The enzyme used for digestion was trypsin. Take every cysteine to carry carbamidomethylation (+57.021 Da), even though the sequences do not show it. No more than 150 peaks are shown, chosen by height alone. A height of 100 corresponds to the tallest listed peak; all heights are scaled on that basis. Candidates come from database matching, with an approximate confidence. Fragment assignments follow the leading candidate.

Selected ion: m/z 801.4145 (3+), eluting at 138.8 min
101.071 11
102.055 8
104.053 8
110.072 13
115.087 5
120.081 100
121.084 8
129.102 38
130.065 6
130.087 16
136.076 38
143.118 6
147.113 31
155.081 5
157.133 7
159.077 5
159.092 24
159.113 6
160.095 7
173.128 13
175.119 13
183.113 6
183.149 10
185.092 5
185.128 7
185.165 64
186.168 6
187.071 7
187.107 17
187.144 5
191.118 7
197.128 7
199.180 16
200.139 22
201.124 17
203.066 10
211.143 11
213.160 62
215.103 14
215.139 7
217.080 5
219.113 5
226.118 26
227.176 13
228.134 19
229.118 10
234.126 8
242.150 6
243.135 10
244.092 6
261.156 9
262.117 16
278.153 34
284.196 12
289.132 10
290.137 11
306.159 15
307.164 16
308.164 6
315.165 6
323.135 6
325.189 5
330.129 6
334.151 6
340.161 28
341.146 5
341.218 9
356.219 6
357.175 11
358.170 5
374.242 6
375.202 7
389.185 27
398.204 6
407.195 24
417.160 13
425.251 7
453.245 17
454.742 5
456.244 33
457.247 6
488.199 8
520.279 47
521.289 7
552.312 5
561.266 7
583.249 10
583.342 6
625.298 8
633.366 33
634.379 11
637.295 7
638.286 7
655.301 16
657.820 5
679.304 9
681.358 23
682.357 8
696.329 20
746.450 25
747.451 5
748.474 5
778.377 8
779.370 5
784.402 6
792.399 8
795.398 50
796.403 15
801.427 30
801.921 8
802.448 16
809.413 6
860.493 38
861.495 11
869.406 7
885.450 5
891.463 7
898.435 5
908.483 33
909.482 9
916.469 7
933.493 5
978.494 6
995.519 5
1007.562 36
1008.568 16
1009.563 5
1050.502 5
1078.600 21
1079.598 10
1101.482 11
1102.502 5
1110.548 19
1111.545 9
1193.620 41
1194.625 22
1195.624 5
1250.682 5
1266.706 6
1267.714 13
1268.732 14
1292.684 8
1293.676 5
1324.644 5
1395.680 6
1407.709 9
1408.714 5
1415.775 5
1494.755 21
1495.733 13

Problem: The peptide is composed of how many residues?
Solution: It has 22 residues.

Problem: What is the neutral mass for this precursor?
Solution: The calculation (m/z − 1.00728) × 3 returns 2401.222 Da.

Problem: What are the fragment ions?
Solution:
y1	147.11
y2	278.15
y3	407.20
y4	520.28
y5	633.37
y6	746.45
y7	860.49
y8	1007.56
y9	1078.60
y10	1193.62
y11	1292.68
y12	1407.71
y13	1494.76
b2	213.16
b3	284.20
b4	341.22
b5	456.24
b7	681.36
b8	795.40
b9	908.48
b10	995.52
b11	1110.55
b13	1324.64
b14	1395.68
y1-H2O	129.10
y1-NH3	130.09
y3-H2O	389.19
y16-H2O^2	916.47
b8-NH3	778.38
b9-NH3	891.46
b10-NH3	978.49
a2	185.17
int LA-CO	157.13
int DA-CO	159.08
int IS-CO	173.13
int IS-H2O	183.11
int LA	185.13
int DA	187.07
int DV-CO	187.11
int AF-CO	191.12
int LL-CO	199.18
int NI-CO	200.14
int IS	201.12
int SD	203.07
int DV	215.10
int LE-CO	215.14
int AF	219.11
int PQ	226.12
int LL	227.18
int NI	228.13
int LAG	242.15
int LE	243.14
int AGD	244.09
int FN	262.12
int NIS	315.17
int DVD	330.13
int PQN	340.16
int DPQ	341.15
int LLE	356.22
int LAGD	357.18
int FNL	375.20
int SDVD	417.16
int PQNI	453.25
int PQNISD	655.30
imm Q	101.07
imm E	102.06
imm M	104.05
imm F	120.08
imm F+i	121.08
a2+i	186.17
b5+i	457.25
b7+i	682.36
y6+i	747.45
b8+i	796.40
y7+i	861.50
b9+i	909.48
y8+i	1008.57
y8+2i	1009.56
y9+i	1079.60
b11+i	1111.55
y10+i	1194.63
y10+2i	1195.62
y11+i	1293.68
y12+i	1408.71

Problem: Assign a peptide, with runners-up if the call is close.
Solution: VLAGDPQNISDVDAFNLLLEMK (99%)

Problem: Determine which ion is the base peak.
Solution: The m/z 120.081 peak is imm F, meaning the immonium ion of phenylalanine.

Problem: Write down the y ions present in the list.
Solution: y1, y2, y3, y4, y5, y6, y7, y8, y9, y10, y11, y12 and y13.

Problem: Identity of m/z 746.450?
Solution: m/z: 746.450 | Ion: y6 | Description: the last 6 residues (LLLEMK), charge 1+

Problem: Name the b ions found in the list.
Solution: b2, b3, b4, b5, b7, b8, b9, b10, b11, b13 and b14.